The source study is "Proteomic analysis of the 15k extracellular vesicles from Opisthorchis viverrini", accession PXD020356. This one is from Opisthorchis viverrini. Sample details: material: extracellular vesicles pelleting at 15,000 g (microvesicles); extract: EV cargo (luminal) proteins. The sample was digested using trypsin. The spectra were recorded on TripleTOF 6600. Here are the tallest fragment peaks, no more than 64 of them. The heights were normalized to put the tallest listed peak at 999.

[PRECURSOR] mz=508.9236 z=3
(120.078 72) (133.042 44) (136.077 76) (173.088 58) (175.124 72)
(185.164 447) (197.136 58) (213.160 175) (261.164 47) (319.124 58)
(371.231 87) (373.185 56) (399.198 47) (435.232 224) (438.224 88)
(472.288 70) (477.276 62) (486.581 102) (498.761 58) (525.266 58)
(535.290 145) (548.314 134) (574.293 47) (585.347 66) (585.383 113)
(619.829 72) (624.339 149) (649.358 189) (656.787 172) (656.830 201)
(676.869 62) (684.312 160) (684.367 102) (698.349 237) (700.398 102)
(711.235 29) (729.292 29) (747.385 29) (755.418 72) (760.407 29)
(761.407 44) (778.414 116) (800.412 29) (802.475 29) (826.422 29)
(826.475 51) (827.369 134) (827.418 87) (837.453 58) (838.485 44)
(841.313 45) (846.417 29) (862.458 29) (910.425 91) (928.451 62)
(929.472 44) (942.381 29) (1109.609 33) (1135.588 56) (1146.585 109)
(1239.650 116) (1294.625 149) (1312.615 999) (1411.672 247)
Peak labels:
- y4, 472.29
- y5, 585.38
- y6, 700.40
- y7, 837.45
- y10, 1312.62
- y11, 1411.67
- b2, 213.16
- b3, 373.19
- y10-H2O, 1294.63
- a2, 185.16
- imm C(cam), 133.04
Sequences that fit:
1. LVC(+57.02)WEHDITPVR, probability 0.99
Mods: carbamidomethylation on C3; Backbone bonds with an ion: 7 of 11; Precursor neutral mass: 1523.749 Da